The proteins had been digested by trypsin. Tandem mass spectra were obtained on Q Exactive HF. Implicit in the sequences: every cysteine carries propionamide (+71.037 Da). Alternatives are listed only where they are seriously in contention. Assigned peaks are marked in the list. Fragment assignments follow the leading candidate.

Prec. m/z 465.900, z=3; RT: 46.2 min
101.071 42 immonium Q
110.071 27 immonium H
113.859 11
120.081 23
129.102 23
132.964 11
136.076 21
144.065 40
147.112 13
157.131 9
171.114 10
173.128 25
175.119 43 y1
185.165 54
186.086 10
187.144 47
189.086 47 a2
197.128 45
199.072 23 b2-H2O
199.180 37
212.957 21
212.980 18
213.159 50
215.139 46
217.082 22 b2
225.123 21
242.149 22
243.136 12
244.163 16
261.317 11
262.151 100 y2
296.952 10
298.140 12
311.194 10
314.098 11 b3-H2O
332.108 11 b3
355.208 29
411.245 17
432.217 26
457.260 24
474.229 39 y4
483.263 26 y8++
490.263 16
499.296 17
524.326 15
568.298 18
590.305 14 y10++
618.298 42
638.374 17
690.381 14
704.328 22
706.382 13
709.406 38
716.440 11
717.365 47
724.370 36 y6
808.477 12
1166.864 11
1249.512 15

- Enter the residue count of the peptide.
  Length: 12 residues.

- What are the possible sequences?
  DTDVLQHLPDSR [firm, 99%]